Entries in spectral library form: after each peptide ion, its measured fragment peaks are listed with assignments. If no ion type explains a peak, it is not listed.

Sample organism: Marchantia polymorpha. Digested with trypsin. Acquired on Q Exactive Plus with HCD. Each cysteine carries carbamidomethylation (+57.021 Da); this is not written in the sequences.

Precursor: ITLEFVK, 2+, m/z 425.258
mz 102.055 abund 5 imm E
mz 120.081 abund 20 imm F
mz 129.102 abund 15 y1-H2O
mz 130.086 abund 9 y1-NH3
mz 147.113 abund 23 y1
mz 187.143 abund 59 a2
mz 197.128 abund 12 b2-H2O
mz 215.138 abund 39 b2
mz 228.169 abund 4 y2-H2O
mz 243.134 abund 22 internal-LE
mz 246.180 abund 20 y2
mz 277.116 abund 7 internal-EF
mz 326.168 abund 4 internal-TLE-H2O
mz 344.180 abund 21 internal-TLE
mz 390.202 abund 27 internal-LEF
mz 393.248 abund 30 y3
mz 489.268 abund 4 internal-LEFV
mz 491.247 abund 12 internal-TLEF
mz 504.280 abund 9 y4-H2O
mz 522.292 abund 24 y4
mz 635.374 abund 61 y5
mz 736.423 abund 100 y6
Conf.: very strong, 99%

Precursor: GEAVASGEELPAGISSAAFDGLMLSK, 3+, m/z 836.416
mz 120.081 abund 55 imm F
mz 129.102 abund 13 y1-H2O
mz 130.086 abund 11 y1-NH3
mz 143.118 abund 22 internal-AV-CO
mz 147.112 abund 24 y1
mz 159.076 abund 16 a2
mz 169.097 abund 25 internal-PA
mz 171.113 abund 17 internal-AV
mz 187.071 abund 44 b2
mz 226.117 abund 26 internal-PAG
mz 230.113 abund 12 a3
mz 234.144 abund 48 y2
mz 258.108 abund 74 b3
mz 329.181 abund 29 a4
mz 339.201 abund 17 internal-LPAG
mz 347.228 abund 34 y3
mz 357.178 abund 28 b4
mz 403.144 abund 12 internal-SGEE
mz 426.234 abund 16 internal-PAGIS
mz 428.211 abund 23 b5
mz 478.269 abund 35 y4
mz 497.232 abund 9 b6-H2O
mz 515.244 abund 17 b6
mz 648.374 abund 56 y6
mz 763.401 abund 54 y7
mz 782.903 abund 45 y16 2+
mz 830.348 abund 17 b9
mz 892.452 abund 19 y8-H2O
mz 910.467 abund 92 y8
mz 943.435 abund 52 b10
mz 981.504 abund 100 y9
mz 1052.540 abund 39 y10
mz 1139.577 abund 37 y11
mz 1168.540 abund 75 b13
mz 1226.601 abund 73 y12
mz 1281.619 abund 11 b14
mz 1396.706 abund 15 y14
mz 1564.798 abund 25 y16
Conf.: very strong, 99%

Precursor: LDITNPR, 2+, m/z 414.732
mz 112.087 abund 5 imm R-NH3
mz 175.119 abund 17 y1
mz 187.144 abund 5 internal-IT-CO
mz 197.127 abund 10 internal-IT-H2O
mz 201.123 abund 50 a2
mz 215.138 abund 13 internal-IT
mz 229.117 abund 42 b2
mz 255.144 abund 21 y2-NH3
mz 272.171 abund 24 y2
mz 369.186 abund 6 y3-NH3
mz 386.213 abund 19 y3
mz 487.261 abund 89 y4
mz 582.333 abund 4 y5-H2O
mz 600.344 abund 100 y5
mz 698.342 abund 4 y6-NH3
mz 715.371 abund 97 y6
Conf.: very strong, 99%